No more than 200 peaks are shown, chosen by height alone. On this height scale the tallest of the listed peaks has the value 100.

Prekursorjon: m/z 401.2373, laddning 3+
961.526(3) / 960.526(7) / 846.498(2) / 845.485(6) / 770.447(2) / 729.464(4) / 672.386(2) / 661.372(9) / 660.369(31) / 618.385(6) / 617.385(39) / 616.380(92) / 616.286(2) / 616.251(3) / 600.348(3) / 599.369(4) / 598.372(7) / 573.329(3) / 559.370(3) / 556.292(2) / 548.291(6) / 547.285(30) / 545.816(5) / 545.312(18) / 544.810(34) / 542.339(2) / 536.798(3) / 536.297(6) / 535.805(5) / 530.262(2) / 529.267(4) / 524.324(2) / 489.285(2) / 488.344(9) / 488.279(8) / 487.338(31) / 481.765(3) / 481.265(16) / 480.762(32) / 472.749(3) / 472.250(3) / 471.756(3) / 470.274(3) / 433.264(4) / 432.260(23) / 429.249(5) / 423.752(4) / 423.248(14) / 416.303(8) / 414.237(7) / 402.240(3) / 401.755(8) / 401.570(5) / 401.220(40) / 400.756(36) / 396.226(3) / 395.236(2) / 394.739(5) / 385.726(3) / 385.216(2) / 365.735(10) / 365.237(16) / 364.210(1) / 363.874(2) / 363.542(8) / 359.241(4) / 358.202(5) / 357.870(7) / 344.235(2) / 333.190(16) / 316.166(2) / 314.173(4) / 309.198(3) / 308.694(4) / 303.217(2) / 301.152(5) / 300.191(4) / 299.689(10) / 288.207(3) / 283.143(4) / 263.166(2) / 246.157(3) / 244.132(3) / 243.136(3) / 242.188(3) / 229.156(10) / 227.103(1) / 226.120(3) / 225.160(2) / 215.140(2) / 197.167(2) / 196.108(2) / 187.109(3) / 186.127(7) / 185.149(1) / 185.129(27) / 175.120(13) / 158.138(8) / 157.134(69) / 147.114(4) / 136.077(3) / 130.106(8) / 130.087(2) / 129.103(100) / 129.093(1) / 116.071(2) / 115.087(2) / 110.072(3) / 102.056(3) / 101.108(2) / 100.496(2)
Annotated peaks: 544.81 [y10(2+)], 480.76 [y9(2+)], 660.37 [y6], 547.29 [y5], 432.26 [y4], 545.31 [y10(2+) isotope], 481.27 [y9(2+) isotope], 333.19 [y3], 423.25 [y8(2+)], 175.12 [y1], 661.37 [y6 isotope], 363.54 [y10(3+)], 960.53 [y9], 414.24 [b4], 548.29 [y5 isotope], 845.49 [y8], 536.30 [y10-NH3(2+)], 394.74 [y7(2+)], 301.15 [internal KDG], 535.81 [y10-H2O(2+)], 429.25 [internal KDGK], 545.82 [y10(2+) 2nd isotope], 433.26 [y4 isotope], 423.75 [y8(2+) isotope], 481.77 [y9(2+) 2nd isotope], 472.25 [y9-NH3(2+)], 536.80 [y10-NH3(2+) isotope], 472.75 [y9-NH3(2+) isotope], 471.76 [y9-H2O(2+)], 385.73 [b7(2+)], 396.23 [b4-H2O], 242.19 [b2], 961.53 [y9 isotope], 246.16 [y2], 530.26 [y5-NH3], 524.32 [b5-H2O], 770.45 [b7], 316.17 [y3-NH3], 395.24 [y7(2+) isotope], 542.34 [b5], 101.11 [K immonium], 363.87 [y10(3+) isotope], 225.16 [b2-NH3], 364.21 [y10(3+) 2nd isotope]
Top candidate: LKDGKLDVSAR
How sure: 99%
PTMs: none
Chemical formula: C51H92N16O17
Calculated monoisotopic mass: 1200.6826 Da
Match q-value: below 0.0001
Protein match: Anthranilate synthase component I (C3Y92_17745, A0A4P6HU30)
Protein positions: 61-71

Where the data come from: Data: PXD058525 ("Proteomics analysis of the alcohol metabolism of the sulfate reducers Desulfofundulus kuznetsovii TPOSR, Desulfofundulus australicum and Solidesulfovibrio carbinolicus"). Conditions of this sample: material: cells; genotype: wild type; treatment: electron donor: methanol; dose: 20 mM; medium: sulfate basal medium with cobalt and vitamin B12; time: mid-exponential phase. Proteolysis: trypsin. Mass spectrometer: Orbitrap Exploris 480. Fragmentation method: HCD.